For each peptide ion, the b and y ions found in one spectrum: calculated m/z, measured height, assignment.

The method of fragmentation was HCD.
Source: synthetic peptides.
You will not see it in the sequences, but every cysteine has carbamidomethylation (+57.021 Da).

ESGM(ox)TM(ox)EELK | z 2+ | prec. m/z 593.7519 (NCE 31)
147.113 579 y1+
217.082 110 b2+
260.197 609 y2+
274.103 20 b3+
383.686 30 y6++
389.239 180 y3+
421.139 20 b4+
457.204 140 y7++
485.715 80 y8++
518.282 400 y4+
665.317 440 y5+
766.365 999 y6+
913.401 100 y7+
970.422 260 y8+

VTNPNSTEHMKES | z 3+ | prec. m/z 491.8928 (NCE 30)
106.050 50 y1+
201.123 230 b2+
235.092 30 y2+
363.187 100 y3+
494.228 60 y4+
531.730 80 y9++
580.256 999 y10++
631.287 80 y5+
637.278 280 y11++
687.801 90 y12++
861.377 50 y7+
948.409 110 y8+
1062.452 60 y9+
1159.505 120 y10+

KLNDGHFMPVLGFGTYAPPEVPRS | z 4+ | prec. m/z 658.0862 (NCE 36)
106.050 50 y1+
242.186 20 b2+
333.172 30 b6++
342.687 260 y6++
359.204 80 y3+
391.214 999 y7++
406.706 80 b7++
426.732 10 y8++
437.229 10 b12+++
458.272 110 y4+
471.256 30 b4+
472.226 80 b8++
520.753 80 b9++
528.278 10 b5+
538.941 20 b15+++
570.287 140 b10++
587.315 60 y5+
626.829 110 b11++
649.326 20 b18+++
655.340 280 b12++
665.337 60 b6+
684.367 430 y6+
728.874 80 b13++
757.385 100 b14++
781.420 679 y7+
807.909 70 b15++
812.405 30 b7+
852.457 90 y8+
943.445 90 b8+
1015.521 20 y9+
1139.567 30 b10+
1252.651 20 b11+
1309.672 20 b12+

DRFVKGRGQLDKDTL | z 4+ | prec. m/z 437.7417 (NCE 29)
132.102 416 y1+
233.150 250 y2+
272.135 166 b2+
419.204 500 b3+
424.898 250 b11+++
467.597 250 b12+++
476.271 83 y4+
505.939 999 b13+++
518.272 500 b4+
522.789 83 b9++
539.622 583 b14+++
551.796 749 y10++
591.298 83 y5+
615.844 333 y11++
636.844 333 b11++
700.891 83 b12++

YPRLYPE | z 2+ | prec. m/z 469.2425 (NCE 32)
148.060 30 y1+
245.113 999 y2+
261.123 20 b2+
265.658 20 b4++
387.711 20 y6++
395.716 10 b6++
408.177 20 y3+
417.224 170 b3+
530.309 420 b4+
677.362 90 y5+
693.372 839 b5+
774.414 370 y6+

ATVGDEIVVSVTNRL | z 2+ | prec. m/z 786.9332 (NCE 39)
132.102 50 y1+
173.092 250 b2+
288.203 60 y2+
329.182 40 b4+
402.246 90 y3+
444.209 50 b5+
503.294 230 y4+
573.251 70 b6+
602.362 150 y5+
686.336 30 b7+
689.394 619 y6+
788.462 729 y7+
887.531 999 y8+
1000.615 340 y9+
1129.658 210 y10+
1244.684 90 y11+
1301.706 380 y12+
1400.774 60 y13+

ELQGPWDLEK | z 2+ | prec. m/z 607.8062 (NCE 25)
147.113 100 y1+
243.134 120 b2+
276.155 80 y2+
371.193 90 b3+
389.239 80 y3+
394.203 80 y6++
422.714 30 y7++
428.214 30 b4+
486.743 270 y8++
504.266 200 y4+
543.285 30 y9++
690.346 50 y5+
787.398 330 y6+
844.420 999 y7+
972.479 160 y8+

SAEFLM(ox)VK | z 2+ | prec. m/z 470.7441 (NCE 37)
147.113 279 y1+
159.076 999 b2+
246.181 395 y2+
288.119 163 b3+
393.217 534 y3+
427.228 46 y7++
506.301 418 y4+
653.369 302 y5+
782.412 139 y6+

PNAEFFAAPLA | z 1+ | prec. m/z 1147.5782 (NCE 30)
212.103 390 b2+
283.140 639 b3+
300.192 270 y3+
371.229 50 y4+
412.183 999 b4+
559.251 490 b5+
706.320 250 b6+
777.357 310 b7+
848.394 210 b8+

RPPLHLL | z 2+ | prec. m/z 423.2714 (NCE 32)
132.102 70 y1+
245.186 130 y2+
254.161 20 b2+
301.182 779 b5++
345.221 20 y6++
351.214 10 b3+
357.724 120 b6++
382.245 40 y3+
464.298 999 b4+
592.382 20 y5+
601.357 809 b5+
689.434 70 y6+

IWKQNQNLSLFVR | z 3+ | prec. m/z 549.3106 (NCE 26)
175.119 50 y1+
274.187 40 y2+
300.171 200 b2+
367.732 20 y6++
399.716 40 b6++
421.256 180 y3+
456.738 130 b7++
513.280 130 b8++
534.340 270 y4+
556.324 20 b4+
556.796 40 b9++
609.833 30 y10++
621.372 929 y5+
670.367 20 b5+
673.881 999 y11++
734.456 220 y6+
766.920 799 y12++
798.426 30 b6+
848.499 150 y7+
912.469 70 b7+
1090.600 30 y9+
1218.659 40 y10+

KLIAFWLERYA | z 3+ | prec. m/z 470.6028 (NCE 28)
242.186 20 b2+
253.118 20 y2+
326.177 170 y5++
355.270 80 b3+
380.231 70 b6++
409.219 130 y3+
419.216 60 y6++
426.307 200 b4+
538.262 999 y4+
573.376 609 b5+
579.345 40 b9++
651.346 899 y5+
759.455 340 b6+
837.425 130 y6+
872.539 10 b7+

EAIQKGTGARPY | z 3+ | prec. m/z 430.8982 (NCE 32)
182.081 262 y1+
201.087 112 b2+
253.640 25 y4++
279.134 362 y2+
282.150 37 y5++
425.233 637 y8++
435.235 225 y3+
489.262 200 y9++
506.272 287 y4+
545.804 162 y10++
563.294 999 y5+
581.322 87 y11++
664.341 225 y6+
721.363 762 y7+
849.458 200 y8+
977.516 25 y9+